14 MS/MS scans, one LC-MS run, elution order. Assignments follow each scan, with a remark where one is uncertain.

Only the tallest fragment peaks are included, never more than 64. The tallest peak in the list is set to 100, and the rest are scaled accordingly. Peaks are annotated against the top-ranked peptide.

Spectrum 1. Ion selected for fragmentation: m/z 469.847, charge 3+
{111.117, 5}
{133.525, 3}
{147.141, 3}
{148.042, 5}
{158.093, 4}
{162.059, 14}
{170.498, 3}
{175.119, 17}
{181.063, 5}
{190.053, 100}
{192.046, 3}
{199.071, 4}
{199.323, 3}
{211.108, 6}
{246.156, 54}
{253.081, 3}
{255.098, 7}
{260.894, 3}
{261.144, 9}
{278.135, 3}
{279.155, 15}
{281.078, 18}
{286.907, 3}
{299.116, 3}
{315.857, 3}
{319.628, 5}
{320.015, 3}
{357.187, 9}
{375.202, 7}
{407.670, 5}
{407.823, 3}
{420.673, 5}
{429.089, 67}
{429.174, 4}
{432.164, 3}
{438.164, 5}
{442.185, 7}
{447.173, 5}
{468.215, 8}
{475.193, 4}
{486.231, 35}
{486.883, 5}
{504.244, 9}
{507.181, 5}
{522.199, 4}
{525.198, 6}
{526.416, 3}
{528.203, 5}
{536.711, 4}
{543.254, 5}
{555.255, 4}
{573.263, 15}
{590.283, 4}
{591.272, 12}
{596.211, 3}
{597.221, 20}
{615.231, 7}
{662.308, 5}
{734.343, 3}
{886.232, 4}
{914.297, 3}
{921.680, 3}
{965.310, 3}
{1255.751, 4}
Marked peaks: no assignments
Best hit: no reliable match

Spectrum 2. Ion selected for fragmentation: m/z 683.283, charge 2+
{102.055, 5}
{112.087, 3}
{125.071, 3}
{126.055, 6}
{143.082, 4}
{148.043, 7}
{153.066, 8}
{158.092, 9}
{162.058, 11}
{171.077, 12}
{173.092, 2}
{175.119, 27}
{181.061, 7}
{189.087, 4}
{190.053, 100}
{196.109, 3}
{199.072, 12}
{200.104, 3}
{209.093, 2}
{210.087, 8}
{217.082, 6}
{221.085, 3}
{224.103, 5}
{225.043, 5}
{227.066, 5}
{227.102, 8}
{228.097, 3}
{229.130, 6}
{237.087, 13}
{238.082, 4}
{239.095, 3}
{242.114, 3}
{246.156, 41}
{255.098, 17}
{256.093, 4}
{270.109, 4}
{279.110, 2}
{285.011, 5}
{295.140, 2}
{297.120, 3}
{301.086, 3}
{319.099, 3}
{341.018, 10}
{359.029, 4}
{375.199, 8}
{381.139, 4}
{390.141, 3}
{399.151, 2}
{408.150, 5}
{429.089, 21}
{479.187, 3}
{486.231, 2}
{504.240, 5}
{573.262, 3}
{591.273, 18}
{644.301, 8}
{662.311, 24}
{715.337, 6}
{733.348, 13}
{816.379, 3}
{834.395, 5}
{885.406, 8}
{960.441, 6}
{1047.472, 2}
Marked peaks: {"y1": 175.119, "y9": 1047.472, "b1": 190.053, "b2": 319.099, "y1-NH3": 158.092, "b2-CH4SO": 255.098, "b2-H2O": 301.086, "a1": 162.058, "int. PGS-H2O": 224.103, "int. PGS": 242.114, "imm. E": 102.055, "imm. R-NH3": 112.087}
Best hit: (ac)-M(ox)EWGPGSDWSR [fairly confident, 85%]
Calculated mass: 1364.5456 Da

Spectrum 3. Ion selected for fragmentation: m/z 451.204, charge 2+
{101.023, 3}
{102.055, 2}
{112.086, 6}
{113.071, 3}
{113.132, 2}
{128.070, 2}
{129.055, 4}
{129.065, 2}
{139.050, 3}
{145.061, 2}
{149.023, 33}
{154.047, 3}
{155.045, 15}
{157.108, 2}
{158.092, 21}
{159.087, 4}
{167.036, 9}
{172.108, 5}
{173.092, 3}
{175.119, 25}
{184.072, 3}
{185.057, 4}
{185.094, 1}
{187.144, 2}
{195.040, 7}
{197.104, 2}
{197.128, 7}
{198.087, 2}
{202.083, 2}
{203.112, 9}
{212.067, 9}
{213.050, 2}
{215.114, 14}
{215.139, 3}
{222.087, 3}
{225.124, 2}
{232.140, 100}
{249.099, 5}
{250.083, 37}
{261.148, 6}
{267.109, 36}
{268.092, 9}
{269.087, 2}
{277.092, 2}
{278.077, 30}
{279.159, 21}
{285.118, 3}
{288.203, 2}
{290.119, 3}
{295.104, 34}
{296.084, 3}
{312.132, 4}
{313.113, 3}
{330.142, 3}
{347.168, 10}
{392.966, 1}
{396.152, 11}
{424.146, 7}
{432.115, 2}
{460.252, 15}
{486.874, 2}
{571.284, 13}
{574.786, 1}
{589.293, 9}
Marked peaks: {"y1": 175.119, "b1": 232.140, "y1-H2O": 157.108, "y1-NH3": 158.092, "y2-NH3": 215.114, "imm. R-NH3": 112.086}
Best hit: (itraq4)-SGSM(ox)M(ox)GR [fairly confident, 85%]
Calculated mass: 900.3915 Da

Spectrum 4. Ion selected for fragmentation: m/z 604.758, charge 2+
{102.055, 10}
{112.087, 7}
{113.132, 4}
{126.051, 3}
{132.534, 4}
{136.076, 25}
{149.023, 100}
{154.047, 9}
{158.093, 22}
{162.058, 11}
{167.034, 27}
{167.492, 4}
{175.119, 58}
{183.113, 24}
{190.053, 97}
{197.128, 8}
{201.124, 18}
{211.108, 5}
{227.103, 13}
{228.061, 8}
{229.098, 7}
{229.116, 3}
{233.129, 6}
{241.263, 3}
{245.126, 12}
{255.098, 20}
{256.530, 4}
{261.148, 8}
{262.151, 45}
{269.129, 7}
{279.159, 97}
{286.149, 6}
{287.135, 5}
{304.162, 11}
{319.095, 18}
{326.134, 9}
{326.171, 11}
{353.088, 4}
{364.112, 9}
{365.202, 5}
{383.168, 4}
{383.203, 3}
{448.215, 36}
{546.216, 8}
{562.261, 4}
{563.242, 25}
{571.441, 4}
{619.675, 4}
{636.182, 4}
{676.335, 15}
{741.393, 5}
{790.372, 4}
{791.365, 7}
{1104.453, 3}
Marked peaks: {"y1": 175.119, "b1": 190.053, "y1-NH3": 158.093, "b2-CH4SO": 227.103, "a1": 162.058, "imm. E": 102.055, "imm. R-NH3": 112.087}
Best hit: (ac)-M(ox)TEESSDVPR [tentative, 55%]

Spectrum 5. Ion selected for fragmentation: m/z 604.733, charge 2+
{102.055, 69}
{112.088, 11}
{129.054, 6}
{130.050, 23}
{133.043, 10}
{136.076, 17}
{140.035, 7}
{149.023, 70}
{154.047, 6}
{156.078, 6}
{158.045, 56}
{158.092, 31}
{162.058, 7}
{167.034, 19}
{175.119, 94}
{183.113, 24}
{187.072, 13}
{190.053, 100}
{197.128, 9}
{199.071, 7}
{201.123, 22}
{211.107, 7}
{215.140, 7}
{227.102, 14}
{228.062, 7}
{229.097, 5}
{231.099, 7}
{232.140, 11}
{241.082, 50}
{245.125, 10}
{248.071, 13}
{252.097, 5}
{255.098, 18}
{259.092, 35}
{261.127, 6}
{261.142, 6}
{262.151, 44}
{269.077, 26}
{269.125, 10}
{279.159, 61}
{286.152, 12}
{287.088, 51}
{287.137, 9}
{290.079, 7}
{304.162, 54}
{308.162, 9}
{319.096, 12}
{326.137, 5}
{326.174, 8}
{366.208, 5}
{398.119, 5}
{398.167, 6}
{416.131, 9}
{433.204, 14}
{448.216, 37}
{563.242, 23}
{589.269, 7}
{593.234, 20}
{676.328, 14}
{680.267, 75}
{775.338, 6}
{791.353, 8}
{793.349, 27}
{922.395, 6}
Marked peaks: no assignments
Best hit: no peptide assigned

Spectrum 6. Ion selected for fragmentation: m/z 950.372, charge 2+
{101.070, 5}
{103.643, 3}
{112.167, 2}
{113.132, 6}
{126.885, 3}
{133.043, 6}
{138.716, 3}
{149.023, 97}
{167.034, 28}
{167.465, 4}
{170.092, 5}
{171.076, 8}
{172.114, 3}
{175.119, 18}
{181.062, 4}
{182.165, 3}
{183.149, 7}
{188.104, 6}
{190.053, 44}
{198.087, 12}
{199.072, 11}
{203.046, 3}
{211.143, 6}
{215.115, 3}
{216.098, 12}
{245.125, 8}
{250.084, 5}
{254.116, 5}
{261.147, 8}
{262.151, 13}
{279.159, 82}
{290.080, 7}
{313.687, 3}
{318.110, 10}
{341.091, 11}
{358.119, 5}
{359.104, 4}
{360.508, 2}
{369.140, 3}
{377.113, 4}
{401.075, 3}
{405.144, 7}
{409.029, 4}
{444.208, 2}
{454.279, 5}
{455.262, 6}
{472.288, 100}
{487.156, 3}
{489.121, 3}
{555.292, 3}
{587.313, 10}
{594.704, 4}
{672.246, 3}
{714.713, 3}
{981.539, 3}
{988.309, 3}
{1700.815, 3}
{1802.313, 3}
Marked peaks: {"y1": 175.119, "y2": 262.151, "y4": 472.288, "y5": 587.313, "b1": 190.053, "b2": 318.110, "b3": 405.144, "y2-NH3": 245.125, "y4-H2O": 454.279, "y4-NH3": 455.262, "b2-CH4SO": 254.116, "int. SC(cam)E-H2O": 359.104, "int. SC(cam)E": 377.113, "imm. Q": 101.070, "imm. C(cam)": 133.043}
Best hit: (ac)-M(ox)QSC(cam)ESSGDSADDPLSR [fairly confident, 90%]
Calculated mass: 1898.7258 Da

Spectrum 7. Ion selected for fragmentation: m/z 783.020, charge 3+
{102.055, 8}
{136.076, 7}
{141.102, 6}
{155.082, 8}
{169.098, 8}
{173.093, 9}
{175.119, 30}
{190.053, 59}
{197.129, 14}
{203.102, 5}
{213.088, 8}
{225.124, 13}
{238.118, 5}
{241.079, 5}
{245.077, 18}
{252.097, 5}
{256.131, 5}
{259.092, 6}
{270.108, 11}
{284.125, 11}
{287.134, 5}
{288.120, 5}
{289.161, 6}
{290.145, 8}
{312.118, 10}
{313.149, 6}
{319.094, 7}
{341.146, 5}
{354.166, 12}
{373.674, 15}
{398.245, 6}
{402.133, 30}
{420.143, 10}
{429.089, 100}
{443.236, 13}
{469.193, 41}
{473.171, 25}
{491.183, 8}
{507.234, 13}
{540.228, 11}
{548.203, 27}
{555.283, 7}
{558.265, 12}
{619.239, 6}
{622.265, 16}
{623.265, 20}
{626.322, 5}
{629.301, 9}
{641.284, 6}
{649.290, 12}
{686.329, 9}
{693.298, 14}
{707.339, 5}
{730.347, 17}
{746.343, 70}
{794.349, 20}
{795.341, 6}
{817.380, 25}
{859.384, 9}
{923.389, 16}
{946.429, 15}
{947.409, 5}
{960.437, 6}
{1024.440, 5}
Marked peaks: {"y1": 175.119, "y2": 290.145, "y6": 649.290, "y7": 746.343, "y7 2+": 373.674, "y8": 817.380, "y9": 946.429, "y14 2+": 686.329, "b1": 190.053, "b2": 319.094, "b3": 420.143, "b4": 491.183, "b5": 548.203, "b6": 619.239, "b3-H2O": 402.133, "b4-H2O": 473.171, "int. PA-CO": 141.102, "int. PG": 155.082, "int. PA": 169.098, "int. TA": 173.093, "int. PAS-H2O": 238.118, "int. PAS": 256.131, "int. TGQ": 287.134, "int. PASG": 313.149, "imm. E": 102.055}
Best hit: (ac)-M(ox)ETAGAATGQPASGLEAPGSTNDR [confident, 99%]
Calculated mass: 2346.0394 Da

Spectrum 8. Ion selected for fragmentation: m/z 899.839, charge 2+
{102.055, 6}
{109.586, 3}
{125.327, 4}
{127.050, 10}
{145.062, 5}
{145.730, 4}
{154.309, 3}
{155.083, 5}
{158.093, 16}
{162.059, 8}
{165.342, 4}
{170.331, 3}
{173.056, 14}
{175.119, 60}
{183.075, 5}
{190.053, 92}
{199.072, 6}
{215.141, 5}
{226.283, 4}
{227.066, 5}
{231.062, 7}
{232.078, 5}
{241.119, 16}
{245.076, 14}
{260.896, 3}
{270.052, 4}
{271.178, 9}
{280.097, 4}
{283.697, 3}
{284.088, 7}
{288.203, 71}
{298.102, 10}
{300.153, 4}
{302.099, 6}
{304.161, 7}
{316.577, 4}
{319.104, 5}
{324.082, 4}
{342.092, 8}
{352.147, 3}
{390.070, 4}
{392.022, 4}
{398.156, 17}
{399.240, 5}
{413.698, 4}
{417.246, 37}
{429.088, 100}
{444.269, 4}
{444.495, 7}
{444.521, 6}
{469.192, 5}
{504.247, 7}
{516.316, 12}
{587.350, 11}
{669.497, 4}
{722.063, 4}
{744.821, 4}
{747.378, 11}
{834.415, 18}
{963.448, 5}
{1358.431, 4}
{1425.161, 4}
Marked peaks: {"y1": 175.119, "y2": 288.203, "y3": 417.246, "y4": 516.316, "y5": 587.350, "y6": 747.378, "y7": 834.415, "y8": 963.448, "b1": 190.053, "y1-NH3": 158.093, "y2-NH3": 271.178, "y3-H2O": 399.240, "b2-CH4SO": 183.075, "b3-CH4SO": 298.102, "a1": 162.059, "int. GD-CO": 145.062, "int. GD": 173.056, "int. DE-H2O": 227.066, "int. DD": 231.062, "int. DE": 245.076, "int. GDE-H2O": 284.088, "int. AVE": 300.153, "int. GDE": 302.099, "imm. E": 102.055}
Best hit: (ac)-M(ox)GDEDDDESC(cam)AVELR [confident, 99%]
Calculated mass: 1797.6669 Da

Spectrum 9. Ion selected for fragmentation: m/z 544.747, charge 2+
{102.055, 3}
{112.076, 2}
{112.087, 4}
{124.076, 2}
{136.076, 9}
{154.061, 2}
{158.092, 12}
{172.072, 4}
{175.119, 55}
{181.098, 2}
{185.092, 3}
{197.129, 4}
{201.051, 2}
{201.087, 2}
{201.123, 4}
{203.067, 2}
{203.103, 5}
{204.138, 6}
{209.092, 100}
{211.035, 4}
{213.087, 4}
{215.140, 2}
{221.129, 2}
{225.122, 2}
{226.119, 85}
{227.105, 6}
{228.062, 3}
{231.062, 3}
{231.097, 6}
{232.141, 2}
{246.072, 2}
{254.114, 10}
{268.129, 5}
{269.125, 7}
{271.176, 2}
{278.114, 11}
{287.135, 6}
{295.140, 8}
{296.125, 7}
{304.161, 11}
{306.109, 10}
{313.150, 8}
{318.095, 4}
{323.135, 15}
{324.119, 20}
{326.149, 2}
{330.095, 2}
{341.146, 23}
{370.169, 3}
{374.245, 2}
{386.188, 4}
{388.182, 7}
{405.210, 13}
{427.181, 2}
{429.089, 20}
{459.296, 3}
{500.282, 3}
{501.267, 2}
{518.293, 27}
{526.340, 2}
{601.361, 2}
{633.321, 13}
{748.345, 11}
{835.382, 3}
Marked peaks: no assignments
Best hit: unidentified

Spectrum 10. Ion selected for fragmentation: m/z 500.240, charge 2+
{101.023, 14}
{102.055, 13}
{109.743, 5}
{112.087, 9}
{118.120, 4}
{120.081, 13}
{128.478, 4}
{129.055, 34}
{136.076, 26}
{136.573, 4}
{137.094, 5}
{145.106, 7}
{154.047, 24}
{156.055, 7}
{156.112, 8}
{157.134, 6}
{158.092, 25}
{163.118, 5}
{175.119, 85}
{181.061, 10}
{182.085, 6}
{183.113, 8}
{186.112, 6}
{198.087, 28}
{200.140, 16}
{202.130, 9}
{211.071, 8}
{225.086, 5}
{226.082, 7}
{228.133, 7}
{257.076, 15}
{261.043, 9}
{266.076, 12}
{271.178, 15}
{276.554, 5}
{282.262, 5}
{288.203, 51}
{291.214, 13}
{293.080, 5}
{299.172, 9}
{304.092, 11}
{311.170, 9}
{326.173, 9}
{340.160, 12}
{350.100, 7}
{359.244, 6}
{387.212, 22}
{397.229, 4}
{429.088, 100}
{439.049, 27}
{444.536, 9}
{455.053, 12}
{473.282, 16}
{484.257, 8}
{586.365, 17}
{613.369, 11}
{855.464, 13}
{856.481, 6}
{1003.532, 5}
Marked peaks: no assignments
Best hit: not identified

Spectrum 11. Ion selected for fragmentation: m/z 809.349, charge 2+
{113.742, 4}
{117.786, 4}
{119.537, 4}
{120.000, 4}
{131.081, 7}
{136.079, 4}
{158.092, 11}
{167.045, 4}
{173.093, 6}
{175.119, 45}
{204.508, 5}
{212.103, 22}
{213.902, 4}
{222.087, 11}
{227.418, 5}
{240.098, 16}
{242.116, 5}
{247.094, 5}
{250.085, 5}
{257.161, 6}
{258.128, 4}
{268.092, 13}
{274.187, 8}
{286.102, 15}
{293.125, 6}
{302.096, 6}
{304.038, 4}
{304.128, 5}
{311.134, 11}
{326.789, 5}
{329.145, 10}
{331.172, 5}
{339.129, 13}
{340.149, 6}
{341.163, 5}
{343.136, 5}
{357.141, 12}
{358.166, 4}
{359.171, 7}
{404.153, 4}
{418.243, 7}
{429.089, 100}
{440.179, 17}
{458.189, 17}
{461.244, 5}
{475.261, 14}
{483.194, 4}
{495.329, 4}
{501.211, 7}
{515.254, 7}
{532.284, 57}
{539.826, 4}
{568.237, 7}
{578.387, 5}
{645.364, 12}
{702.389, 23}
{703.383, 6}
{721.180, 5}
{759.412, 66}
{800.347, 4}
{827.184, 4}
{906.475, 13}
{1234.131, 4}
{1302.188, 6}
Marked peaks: no assignments
Best hit: no peptide assigned

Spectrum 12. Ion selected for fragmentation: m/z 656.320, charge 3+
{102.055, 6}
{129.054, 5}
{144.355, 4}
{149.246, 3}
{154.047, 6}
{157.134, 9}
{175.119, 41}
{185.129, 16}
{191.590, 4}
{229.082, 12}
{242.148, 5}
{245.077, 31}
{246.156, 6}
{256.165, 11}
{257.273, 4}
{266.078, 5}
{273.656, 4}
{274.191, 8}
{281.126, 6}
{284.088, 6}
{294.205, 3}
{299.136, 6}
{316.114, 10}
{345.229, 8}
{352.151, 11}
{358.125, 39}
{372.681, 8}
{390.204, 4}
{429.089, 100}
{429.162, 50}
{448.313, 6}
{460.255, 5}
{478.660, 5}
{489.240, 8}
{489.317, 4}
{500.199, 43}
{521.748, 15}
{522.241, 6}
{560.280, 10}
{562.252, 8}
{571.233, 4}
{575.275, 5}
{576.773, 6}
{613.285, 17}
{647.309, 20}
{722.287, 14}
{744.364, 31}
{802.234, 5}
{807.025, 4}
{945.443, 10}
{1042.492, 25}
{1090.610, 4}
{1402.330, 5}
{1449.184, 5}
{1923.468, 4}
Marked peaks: {"y1": 175.119, "y5": 489.240, "y6": 560.280, "y7": 647.309, "y8": 744.364, "y8 2+": 372.681, "y11": 945.443, "y12": 1042.492, "y12 2+": 521.748, "b2": 229.082, "b3": 358.125, "b4": 429.162, "b5": 500.199, "b6": 613.285, "y13-H2O 2+": 576.773, "int. AL-CO": 157.134, "int. AL": 185.129, "int. LQ": 242.148, "int. DE": 245.077, "int. AAL": 256.165, "int. PGGS": 299.136, "int. DEA": 316.114, "imm. E": 102.055}
Best hit: (ac)-ADEAALALQPGGSPSAAGADR [confident, 99%]
Calculated mass: 1965.9392 Da

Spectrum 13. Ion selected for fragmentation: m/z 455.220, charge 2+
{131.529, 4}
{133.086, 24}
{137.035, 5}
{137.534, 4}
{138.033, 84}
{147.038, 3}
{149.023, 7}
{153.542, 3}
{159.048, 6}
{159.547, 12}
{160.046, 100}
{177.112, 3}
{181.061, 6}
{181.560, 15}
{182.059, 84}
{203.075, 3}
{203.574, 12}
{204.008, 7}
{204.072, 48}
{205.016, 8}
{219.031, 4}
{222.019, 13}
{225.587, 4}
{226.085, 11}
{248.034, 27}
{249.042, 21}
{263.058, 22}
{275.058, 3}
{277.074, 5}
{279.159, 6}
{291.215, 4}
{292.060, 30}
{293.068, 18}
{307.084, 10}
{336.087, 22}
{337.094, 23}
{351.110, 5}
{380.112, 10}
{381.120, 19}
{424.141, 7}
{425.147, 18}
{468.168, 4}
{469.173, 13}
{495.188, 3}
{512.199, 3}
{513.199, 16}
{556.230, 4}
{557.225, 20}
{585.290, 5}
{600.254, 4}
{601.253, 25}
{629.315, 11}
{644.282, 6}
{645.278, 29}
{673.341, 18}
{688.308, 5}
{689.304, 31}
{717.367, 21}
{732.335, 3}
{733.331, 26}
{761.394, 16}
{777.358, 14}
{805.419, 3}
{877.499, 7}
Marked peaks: no assignments
Best hit: unidentified

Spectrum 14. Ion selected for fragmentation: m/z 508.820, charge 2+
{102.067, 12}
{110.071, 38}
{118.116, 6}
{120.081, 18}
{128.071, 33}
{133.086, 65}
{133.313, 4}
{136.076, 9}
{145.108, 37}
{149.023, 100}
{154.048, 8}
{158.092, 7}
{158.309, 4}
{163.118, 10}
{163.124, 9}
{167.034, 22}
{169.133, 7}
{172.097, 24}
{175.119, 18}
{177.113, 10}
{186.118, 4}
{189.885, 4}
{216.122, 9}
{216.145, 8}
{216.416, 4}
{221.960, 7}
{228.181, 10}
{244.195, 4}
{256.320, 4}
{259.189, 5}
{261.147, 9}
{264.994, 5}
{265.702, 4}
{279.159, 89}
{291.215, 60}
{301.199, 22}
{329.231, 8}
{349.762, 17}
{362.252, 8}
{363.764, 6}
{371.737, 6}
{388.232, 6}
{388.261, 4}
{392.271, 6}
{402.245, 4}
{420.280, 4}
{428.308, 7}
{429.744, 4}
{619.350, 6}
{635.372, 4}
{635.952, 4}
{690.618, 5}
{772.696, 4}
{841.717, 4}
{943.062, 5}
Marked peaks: no assignments
Best hit: unassigned

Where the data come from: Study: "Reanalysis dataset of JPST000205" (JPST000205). Source species: Homo sapiens. Sample details: strain: HCT116; material: cells; health: colorectal cancer; itraq mix: metastatic clone (116, 117) vs non-metastatic parent clone (114, 115). Proteolysis: trypsin. The peptides were measured on LTQ Orbitrap Velos.